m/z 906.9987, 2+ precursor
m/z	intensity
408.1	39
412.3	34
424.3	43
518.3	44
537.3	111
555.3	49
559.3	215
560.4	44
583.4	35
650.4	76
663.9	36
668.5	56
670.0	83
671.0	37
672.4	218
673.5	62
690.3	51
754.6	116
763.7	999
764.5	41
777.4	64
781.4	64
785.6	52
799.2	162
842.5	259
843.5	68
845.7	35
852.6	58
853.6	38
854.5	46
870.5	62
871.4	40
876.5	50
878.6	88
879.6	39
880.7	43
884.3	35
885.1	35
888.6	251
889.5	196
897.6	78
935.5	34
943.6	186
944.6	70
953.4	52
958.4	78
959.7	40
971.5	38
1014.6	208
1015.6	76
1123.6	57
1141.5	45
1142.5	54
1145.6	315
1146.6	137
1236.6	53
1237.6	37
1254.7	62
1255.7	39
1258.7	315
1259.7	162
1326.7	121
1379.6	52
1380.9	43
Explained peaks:
763.7 → y15^2
1145.6 → y11
1258.7 → y12
842.5 → y8
672.4 → y6
559.3 → y5
1014.6 → y10
943.6 → y9
799.2 → y16^2 or b8
1259.7 → y12 M+1
1146.6 → y11 M+1
754.6 → y15-18^2
537.3 → b6-18
650.4 → b7-18
1015.6 → y10 M+1
944.6 → y9 M+1
843.5 → y8 M+1
781.4 → b8-18
673.5 → y6 M+1
1254.7 → b13
870.5 → b9
1123.6 → b12-18
668.5 → b7
1236.6 → b13-18
953.4 → b10-18
785.6 → y7
555.3 → b6
1141.5 → b12
560.4 → y5 M+1
424.3 → b5-18
871.4 → b9 M+1
1255.7 → b13 M+1
971.5 → b10
1237.6 → b13-18 M+1
Putative peptide: ESAPGIIMATGIIGQNLK
How sure: 0.99
Elemental formula: C79H137N21O25S
Monoisotopic mass: 1811.9815 Da
Precursor mass error: +0.7 ppm
Matched intensity: 71%
Bonds covered: 9 of 17
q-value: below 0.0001
Order taken from the database: E1-A3, P4-I6, G14-K18

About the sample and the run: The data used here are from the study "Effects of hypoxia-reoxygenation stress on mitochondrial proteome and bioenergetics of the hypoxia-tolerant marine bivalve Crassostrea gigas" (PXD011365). The specimen is from Magallana gigas. Experimental condition: material: gill mitochondria; extract: phosphoprotein-enriched mitochondrial proteins. Protease: trypsin. Low-resolution MS/MS; allow 0.5 m/z on fragment masses.